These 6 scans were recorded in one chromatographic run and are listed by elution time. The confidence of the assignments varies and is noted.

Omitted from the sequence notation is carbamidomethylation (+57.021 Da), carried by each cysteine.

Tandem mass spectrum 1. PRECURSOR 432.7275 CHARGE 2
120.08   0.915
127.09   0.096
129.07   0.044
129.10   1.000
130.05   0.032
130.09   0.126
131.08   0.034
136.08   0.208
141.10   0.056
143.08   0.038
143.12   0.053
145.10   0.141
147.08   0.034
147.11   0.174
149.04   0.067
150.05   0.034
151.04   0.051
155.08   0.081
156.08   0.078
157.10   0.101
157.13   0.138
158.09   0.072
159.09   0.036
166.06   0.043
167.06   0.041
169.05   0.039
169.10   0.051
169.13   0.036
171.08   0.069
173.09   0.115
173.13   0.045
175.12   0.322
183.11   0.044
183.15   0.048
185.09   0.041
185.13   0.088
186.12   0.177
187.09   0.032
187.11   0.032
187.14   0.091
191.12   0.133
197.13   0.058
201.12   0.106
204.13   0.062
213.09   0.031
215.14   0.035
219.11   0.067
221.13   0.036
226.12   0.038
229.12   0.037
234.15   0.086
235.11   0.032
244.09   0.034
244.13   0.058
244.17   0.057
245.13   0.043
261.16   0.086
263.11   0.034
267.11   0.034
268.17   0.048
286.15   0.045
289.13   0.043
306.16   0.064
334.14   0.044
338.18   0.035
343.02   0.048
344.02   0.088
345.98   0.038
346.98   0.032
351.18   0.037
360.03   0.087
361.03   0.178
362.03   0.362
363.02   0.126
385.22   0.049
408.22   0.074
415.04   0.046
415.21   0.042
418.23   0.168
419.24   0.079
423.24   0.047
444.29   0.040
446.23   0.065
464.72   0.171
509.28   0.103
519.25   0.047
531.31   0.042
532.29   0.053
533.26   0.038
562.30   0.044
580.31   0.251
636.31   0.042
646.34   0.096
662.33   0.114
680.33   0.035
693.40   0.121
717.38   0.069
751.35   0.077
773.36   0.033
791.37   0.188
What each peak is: 147.11 (y1), 234.15 (y2), 446.23 (y4), 533.26 (y5), 680.33 (y6), 751.35 (y7), 185.13 (b2), 129.10 (y1-H2O), 130.09 (y1-NH3), 662.33 (y6-H2O), 157.13 (a2), 120.08 (immonium F)
Match: LAFSPDSK
Match probability: 0.80
Likely co-fragmented peptide: ATIATFGGK [z=2] - 173.09 (b2), 204.13 (y2), 261.16 (y3), 408.22 (y4), 509.28 (y5), 580.31 (y6), 693.40 (y7)

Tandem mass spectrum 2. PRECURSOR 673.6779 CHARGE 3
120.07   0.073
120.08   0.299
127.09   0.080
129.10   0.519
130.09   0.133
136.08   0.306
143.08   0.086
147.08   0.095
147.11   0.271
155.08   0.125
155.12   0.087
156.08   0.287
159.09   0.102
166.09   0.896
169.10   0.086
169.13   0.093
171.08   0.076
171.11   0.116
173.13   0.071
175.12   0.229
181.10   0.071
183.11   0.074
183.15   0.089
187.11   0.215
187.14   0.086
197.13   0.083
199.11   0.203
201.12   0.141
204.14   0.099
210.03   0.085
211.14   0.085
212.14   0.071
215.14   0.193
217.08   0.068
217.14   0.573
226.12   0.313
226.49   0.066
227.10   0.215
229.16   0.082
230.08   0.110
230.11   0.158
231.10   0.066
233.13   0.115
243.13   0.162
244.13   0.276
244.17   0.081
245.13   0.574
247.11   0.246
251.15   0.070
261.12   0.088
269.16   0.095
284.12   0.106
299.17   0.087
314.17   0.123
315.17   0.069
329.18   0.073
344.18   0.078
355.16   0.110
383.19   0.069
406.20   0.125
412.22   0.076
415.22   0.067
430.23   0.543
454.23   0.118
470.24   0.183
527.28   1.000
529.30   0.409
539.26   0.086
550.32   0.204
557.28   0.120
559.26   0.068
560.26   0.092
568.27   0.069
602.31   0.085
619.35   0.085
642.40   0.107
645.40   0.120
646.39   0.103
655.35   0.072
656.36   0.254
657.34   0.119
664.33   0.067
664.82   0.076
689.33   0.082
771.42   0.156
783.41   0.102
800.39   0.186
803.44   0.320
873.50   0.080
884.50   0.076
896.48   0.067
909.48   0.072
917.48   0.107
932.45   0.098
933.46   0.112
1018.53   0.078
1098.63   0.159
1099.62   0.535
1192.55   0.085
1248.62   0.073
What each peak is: 147.11 (y1), 529.30 (y5), 771.42 (y7), 884.50 (y8), 689.33 (b5), 568.27 (b9^2+), 129.10 (y1-H2O), 130.09 (y1-NH3), 229.16 (y2-NH3), 415.22 (y4-NH3), 212.14 (b2-CH4SO), 559.26 (b9-H2O^2+), 136.08 (immonium Y)
Match: M[Oxidation]KYIHSEETLEIPEGVK
Match probability: 0.55

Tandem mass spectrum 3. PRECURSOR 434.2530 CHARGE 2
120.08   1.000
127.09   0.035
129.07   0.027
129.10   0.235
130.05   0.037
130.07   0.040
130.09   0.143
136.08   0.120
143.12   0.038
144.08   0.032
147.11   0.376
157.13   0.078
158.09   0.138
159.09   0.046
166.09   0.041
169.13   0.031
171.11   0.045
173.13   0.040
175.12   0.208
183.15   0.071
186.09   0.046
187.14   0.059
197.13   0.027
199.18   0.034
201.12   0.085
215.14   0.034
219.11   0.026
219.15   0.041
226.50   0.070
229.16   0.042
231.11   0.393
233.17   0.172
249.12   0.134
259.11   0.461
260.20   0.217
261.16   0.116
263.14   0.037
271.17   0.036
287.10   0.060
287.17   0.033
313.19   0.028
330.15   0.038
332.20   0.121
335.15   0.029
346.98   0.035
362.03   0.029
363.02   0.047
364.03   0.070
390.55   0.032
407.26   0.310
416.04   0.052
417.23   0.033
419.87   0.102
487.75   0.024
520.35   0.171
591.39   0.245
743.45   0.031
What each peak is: 147.11 (y1), 260.20 (y2), 407.26 (y3), 520.35 (y4), 591.39 (y5), 129.10 (y1-H2O), 130.09 (y1-NH3), 259.11 (b2-H2O), 330.15 (b3-H2O), 249.12 (a2), 219.11 (internal FA), 233.17 (internal LF-CO), 261.16 (internal LF), 332.20 (internal FAL), 120.08 (immonium F)
Match: EFALFLK
Match probability: 0.90

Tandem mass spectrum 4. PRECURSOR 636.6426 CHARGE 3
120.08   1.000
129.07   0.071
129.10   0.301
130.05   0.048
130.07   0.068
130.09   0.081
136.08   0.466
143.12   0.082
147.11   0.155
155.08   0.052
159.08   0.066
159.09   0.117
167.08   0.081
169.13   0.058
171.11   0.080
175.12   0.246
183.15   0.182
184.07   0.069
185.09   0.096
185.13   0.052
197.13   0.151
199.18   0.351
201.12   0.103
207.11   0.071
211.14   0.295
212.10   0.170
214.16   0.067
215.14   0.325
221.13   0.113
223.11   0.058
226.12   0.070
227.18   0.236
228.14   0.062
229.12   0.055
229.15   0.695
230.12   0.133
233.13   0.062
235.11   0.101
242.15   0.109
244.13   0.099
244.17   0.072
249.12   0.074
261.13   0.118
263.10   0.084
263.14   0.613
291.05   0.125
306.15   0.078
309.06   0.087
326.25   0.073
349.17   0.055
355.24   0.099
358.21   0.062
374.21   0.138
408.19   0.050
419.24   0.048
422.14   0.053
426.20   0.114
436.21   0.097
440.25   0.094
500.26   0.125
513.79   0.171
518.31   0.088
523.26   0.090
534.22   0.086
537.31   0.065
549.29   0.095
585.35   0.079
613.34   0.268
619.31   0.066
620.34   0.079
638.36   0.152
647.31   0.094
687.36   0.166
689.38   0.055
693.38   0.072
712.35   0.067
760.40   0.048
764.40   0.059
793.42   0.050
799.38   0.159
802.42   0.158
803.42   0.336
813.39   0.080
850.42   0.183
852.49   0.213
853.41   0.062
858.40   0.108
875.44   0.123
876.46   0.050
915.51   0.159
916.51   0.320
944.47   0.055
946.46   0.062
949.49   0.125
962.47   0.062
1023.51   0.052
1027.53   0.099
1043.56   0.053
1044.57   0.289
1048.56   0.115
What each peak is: 147.11 (y1), 349.17 (y3), 436.21 (y4), 549.29 (y5), 712.35 (y6), 799.38 (y7), 946.46 (y8), 500.26 (b5), 613.34 (b6), 760.40 (b7), 875.44 (b8), 962.47 (b9), 129.10 (y1-H2O), 130.09 (y1-NH3), 244.13 (y2-H2O), 858.40 (b8-NH3), 944.47 (b9-H2O), 585.35 (a6), 120.08 (immonium F), 136.08 (immonium Y)
Match: RGQSALFDSFSYLSSDK
Match probability: 0.99

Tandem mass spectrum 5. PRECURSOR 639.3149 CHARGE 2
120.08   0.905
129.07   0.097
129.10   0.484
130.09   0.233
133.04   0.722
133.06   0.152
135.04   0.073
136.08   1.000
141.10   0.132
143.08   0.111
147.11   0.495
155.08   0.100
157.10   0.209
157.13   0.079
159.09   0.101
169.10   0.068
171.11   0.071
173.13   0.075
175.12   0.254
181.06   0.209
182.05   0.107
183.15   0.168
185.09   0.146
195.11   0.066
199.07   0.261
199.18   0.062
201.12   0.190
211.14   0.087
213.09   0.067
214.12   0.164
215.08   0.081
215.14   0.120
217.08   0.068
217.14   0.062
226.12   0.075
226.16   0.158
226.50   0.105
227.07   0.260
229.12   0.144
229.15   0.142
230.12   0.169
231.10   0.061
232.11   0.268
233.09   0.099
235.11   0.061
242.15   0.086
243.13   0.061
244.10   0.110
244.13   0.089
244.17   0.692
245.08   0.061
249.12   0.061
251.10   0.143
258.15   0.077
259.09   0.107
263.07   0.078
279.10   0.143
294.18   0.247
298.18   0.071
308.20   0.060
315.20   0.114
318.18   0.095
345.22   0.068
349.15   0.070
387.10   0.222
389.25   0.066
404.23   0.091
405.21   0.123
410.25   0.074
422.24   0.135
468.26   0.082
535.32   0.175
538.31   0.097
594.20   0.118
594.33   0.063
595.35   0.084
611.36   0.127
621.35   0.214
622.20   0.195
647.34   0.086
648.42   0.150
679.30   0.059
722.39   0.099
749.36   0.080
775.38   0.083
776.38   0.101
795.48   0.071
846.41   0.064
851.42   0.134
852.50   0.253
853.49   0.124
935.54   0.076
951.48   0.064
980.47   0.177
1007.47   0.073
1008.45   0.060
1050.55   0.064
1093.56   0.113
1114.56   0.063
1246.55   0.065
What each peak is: 147.11 (y1), 294.18 (y2), 422.24 (y3), 535.32 (y4), 795.48 (y6), 852.50 (y7), 1114.56 (y9), 279.10 (b2), 129.10 (y1-H2O), 130.09 (y1-NH3), 404.23 (y3-H2O), 405.21 (y3-NH3), 935.54 (y8-CH4SO), 251.10 (a2), 318.18 (internal GFL), 120.08 (immonium F), 136.08 (immonium Y)
Match: YDM[Oxidation]GFLLQFK
Match probability: 0.98
Likely co-fragmented peptide: SPLEEFADTLR [z=2] - 175.12 (y1), 185.09 (b2), 298.18 (b3), 389.25 (y3), 722.39 (y6), 851.42 (y7), 980.47 (y8), 1093.56 (y9)

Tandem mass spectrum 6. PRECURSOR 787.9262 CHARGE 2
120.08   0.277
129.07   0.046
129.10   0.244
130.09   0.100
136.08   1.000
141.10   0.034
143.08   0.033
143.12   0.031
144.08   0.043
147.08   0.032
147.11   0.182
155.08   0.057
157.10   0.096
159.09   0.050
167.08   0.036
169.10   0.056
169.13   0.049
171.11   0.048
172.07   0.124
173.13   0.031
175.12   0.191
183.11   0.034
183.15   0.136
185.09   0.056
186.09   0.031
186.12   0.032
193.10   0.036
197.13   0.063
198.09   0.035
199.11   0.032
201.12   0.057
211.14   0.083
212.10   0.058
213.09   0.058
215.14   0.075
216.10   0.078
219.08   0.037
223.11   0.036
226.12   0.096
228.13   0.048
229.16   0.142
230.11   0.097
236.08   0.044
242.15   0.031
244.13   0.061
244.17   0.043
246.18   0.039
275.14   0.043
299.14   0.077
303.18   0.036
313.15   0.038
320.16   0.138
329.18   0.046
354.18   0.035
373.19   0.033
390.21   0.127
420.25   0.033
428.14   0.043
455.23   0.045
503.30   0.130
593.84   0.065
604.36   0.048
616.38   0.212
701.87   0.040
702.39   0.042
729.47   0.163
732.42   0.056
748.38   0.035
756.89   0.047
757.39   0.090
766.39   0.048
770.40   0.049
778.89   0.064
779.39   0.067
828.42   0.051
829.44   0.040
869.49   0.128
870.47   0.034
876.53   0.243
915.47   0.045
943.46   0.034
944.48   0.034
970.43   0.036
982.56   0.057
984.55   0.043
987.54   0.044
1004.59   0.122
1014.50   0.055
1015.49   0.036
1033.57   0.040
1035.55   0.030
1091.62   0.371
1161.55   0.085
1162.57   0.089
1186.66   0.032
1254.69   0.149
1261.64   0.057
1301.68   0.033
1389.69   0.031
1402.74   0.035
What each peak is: none made
Match: no peptide assigned

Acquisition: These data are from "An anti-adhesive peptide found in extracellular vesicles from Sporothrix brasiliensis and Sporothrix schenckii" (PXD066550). This one is from Sporothrix sp. Extracellular vesicles were isolated from two sporotrichosis agents, Sporothrix brasiliensis and Sporothrix schenckii, grown on solid medium, and their protein cargo was characterised by label-free proteomics to find shared and species-specific components. Three biological replicates per species were run, mostly in technical duplicate. The peptides result from digestion with trypsin. The fragmentation method was HCD, and the measurements were made on Orbitrap Exploris 480.